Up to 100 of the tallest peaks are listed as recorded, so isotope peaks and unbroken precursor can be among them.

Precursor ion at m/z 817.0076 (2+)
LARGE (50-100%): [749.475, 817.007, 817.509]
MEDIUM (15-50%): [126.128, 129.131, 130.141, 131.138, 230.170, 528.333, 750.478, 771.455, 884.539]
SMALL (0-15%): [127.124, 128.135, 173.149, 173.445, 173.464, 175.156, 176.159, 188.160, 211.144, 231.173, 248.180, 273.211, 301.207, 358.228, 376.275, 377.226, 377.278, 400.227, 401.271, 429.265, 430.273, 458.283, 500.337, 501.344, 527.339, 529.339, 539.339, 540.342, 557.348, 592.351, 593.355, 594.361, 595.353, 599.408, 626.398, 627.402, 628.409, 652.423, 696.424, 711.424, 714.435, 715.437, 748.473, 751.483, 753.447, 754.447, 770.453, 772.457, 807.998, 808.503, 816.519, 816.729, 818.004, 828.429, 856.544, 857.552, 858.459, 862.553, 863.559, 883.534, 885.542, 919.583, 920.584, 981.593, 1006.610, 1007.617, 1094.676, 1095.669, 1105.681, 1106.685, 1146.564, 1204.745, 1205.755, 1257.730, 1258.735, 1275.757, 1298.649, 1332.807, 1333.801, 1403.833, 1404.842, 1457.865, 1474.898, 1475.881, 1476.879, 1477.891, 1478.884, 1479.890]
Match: [TMT6plex]-AGAVVSGIPLYK[TMT6plex] [99%]
Formula: C71[13C]8H131N15[15N]2O19
Calculated mass: 1632.0016 Da
Precursor mass error: -0.6 ppm
Intensity explained: 88%
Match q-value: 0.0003
Order taken from the database: none
Matched peaks:
y1 376.275
y2 539.339
y3 652.423
y4 749.475
y5 862.553
y6 919.583
y7 1006.610
y8 1105.681
y9 1204.745
y11 1332.807
b1 301.207
b2 358.228
b3 429.265
b4 528.333
b5 627.402
b6 714.435
b7 771.455
b8 884.539
b9 981.593
b10 1094.676
b11 1257.730
b6-H2O 696.424
b7-H2O 753.447
a1 273.211
a3 401.271
a4 500.337
a5 599.408
a8 856.544
prec-H2O++ 807.998
prec++ 817.007
internal-IP 211.144
tag ion 230.170
reporter ion 126.128
reporter ion 127.124
reporter ion 128.135
reporter ion 129.131
reporter ion 130.141
reporter ion 131.138
tag ion isotope 231.173
y1 isotope 377.278
a4 isotope 501.344
b4 isotope 529.339
y2 isotope 540.342
b5 isotope 628.409
b6 isotope 715.437
y4 isotope 750.478
y4 2nd isotope 751.483
b7-H2O isotope 754.447
b7 isotope 772.457
prec-H2O++ isotope 808.503
prec++ isotope 817.509
prec++ 2nd isotope 818.004
a8 isotope 857.552
y5 isotope 863.559
b8 isotope 885.542
y6 isotope 920.584
y7 isotope 1007.617
y8 isotope 1106.685
y9 isotope 1205.755
b11 isotope 1258.735
y11 isotope 1333.801

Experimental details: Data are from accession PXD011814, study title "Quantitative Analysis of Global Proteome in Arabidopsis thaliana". Sample species: Arabidopsis thaliana. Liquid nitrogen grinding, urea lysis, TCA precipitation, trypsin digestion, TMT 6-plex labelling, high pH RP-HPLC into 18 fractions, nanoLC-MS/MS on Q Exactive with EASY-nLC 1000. Sample conditions: material: seedling. Cleaved with trypsin. Instrument: Q Exactive; fragmentation: HCD.